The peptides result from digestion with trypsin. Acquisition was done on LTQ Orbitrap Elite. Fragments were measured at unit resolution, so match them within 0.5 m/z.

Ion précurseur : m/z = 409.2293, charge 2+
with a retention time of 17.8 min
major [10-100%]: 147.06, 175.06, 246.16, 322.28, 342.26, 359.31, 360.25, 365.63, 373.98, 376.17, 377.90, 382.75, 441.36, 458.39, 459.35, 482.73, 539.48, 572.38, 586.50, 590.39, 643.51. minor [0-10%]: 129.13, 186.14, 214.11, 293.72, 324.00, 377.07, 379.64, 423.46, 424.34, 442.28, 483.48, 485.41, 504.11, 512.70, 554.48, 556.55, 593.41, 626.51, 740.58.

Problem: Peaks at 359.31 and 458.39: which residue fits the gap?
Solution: Gap 99.08: valine (V), residue mass 99.07.

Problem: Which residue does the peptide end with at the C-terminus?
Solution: Arginine, i.e. R.

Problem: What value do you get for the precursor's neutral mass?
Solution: Evaluating 2 × (m/z − 1.00728) gives 816.444 Da.

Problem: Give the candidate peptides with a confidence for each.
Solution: SSGQVLAR
Reliability: near certain
Lower-ranked matches: nothing close

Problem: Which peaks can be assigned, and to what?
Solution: 246.16: y2; 359.31: y3; 458.39: y4; 586.50: y5; 293.72: y5^2; 643.51: y6; 322.28: y6^2; 572.38: b6; 214.11: b3-H2O; 554.48: b6-H2O; 147.06: a2; 175.06: b2 or y1; 342.26: b4-H2O or y3-NH3; 441.36: b5-H2O or y4-NH3

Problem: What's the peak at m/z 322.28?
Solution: The annotation at m/z 322.28 is y6^2, which stands for the last 6 residues (GQVLAR), charge 2+.

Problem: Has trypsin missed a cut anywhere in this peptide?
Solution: Count: 0.